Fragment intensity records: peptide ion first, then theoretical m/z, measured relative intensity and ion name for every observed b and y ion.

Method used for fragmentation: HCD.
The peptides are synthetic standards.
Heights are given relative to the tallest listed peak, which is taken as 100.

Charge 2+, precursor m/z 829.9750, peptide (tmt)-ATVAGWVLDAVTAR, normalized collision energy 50
(175.119,97) "y1"
(246.156,20) "y2"
(301.207,100) "b1"
(347.204,13) "y3"
(402.255,100) "b2"
(446.272,7) "y4"
(501.323,50) "b3"
(517.309,79) "y5"
(572.361,47) "b4"
(629.382,96) "b5"
(632.336,6) "y6"
(745.420,4) "y7"
(815.461,27) "b6"
(844.489,2) "y8"
(914.530,9) "b7"
(1142.641,2) "b9"

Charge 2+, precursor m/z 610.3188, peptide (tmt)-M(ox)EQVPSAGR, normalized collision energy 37
(175.119,70) "y1"
(232.140,10) "y2"
(303.178,11) "y3"
(377.206,16) "b1"
(390.210,8) "y4"
(487.262,100) "y5"
(506.248,16) "b2"
(586.331,32) "y6"
(634.307,40) "b3"
(714.389,60) "y7"
(733.375,57) "b4"
(843.432,76) "y8"
(917.460,6) "b6"
(988.497,5) "b7"
(1045.519,6) "b8"

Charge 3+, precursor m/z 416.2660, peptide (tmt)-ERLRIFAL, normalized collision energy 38
(132.102,100) "y1"
(203.139,24) "y2"
(258.161,26) "b2^2+"
(359.213,13) "b1"
(392.753,33) "b4^2+"
(515.314,19) "b2"
(522.829,30) "b6^2+"
(619.393,15) "y5"
(732.477,9) "y6"

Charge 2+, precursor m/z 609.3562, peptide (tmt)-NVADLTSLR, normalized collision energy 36
(175.119,44) "y1"
(288.203,6) "y2"
(344.213,30) "b1"
(375.235,4) "y3"
(443.282,18) "b2"
(476.283,5) "y4"
(514.319,15) "b3"
(589.367,75) "y5"
(629.346,100) "b4"
(704.394,7) "y6"
(742.430,24) "b5"
(775.431,18) "y7"
(843.477,15) "b6"
(874.499,15) "y8"
(930.509,14) "b7"

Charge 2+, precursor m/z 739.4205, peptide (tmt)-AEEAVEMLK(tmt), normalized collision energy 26
(301.207,49) "b1"
(376.276,100) "y1"
(430.250,60) "b2"
(489.360,40) "y2"
(559.292,73) "b3"
(620.400,70) "y3"
(630.330,71) "b4"
(729.398,70) "b5"
(749.443,71) "y4"
(848.511,59) "y5"
(858.441,83) "b6"
(919.548,60) "y6"
(989.481,57) "b7"
(1048.591,43) "y7"
(1102.565,61) "b8"
(1177.634,42) "y8"

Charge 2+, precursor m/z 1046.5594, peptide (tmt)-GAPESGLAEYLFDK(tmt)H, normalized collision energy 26
(156.077,2) "y1"
(287.192,6) "b1"
(358.229,47) "b2"
(513.335,99) "y2"
(584.324,19) "b4"
(628.362,11) "y3"
(671.356,6) "b5"
(728.378,4) "b6"
(775.430,14) "y4"
(841.462,11) "b7"
(867.949,18) "y13^2+"
(888.514,9) "y5"
(903.467,5) "y14^2+"
(912.499,7) "b8"
(969.025,100) "b14^2+"
(1041.541,17) "b9"
(1051.577,16) "y6"
(1180.620,6) "y7"
(1204.605,6) "b10"
(1251.657,11) "y8"
(1317.689,5) "b11"
(1421.763,3) "y10"
(1464.757,5) "b12"
(1508.795,5) "y11"
(1579.784,30) "b13"
(1734.890,12) "y13"
(1937.042,3) "b14"

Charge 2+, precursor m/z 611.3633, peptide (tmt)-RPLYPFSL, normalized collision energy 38
(132.102,19) "y1"
(219.134,39) "y2"
(366.202,5) "y3"
(380.239,41) "b4^2+"
(386.271,24) "b1"
(428.766,100) "b5^2+"
(463.255,24) "y4"
(502.300,59) "b6^2+"
(545.816,32) "b7^2+"
(596.408,13) "b3"
(626.318,5) "y5"
(759.471,36) "b4"
(1003.593,11) "b6"